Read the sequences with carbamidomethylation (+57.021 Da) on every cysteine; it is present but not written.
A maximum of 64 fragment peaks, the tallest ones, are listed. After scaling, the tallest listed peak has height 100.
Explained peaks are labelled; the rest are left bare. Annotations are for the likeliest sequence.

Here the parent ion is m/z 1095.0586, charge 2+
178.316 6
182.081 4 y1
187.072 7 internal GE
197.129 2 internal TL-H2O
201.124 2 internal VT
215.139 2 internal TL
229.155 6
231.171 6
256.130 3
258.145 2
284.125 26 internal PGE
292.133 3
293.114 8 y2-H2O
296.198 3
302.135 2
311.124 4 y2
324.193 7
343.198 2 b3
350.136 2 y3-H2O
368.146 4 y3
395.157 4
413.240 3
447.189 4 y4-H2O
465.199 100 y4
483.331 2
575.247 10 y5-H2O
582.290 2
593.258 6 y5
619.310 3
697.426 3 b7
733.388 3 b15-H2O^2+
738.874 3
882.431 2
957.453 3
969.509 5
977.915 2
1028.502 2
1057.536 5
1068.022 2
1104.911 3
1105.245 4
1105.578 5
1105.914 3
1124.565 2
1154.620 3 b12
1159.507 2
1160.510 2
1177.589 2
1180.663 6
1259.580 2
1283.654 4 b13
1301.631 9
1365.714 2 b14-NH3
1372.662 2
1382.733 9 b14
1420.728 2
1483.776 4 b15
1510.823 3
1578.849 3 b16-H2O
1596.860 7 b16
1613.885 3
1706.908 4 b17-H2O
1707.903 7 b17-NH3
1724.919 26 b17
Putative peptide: DVKLGALGGNTQEVTLQPGEY
Confidence: 99%
Modified residues: none
Molecular formula: C95H153N25O34
Theoretical neutral mass: 2188.1012 Da
Precursor error: +0.7 ppm
Share of listed intensity explained: 67%
Bonds covered: 11 of 20
Source protein: Pancreatic adenocarcinoma up-regulated factor (ZG16B, Q96DA0)
Protein's organism: Homo sapiens

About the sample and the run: In terms of species, the sample is from Homo sapiens. Conditions of this sample: method: Orbitrap Fusion Lumos, chymotrypsin digest, EThcD. The peptides result from digestion with chymotrypsin. Fragmentation type: HCD.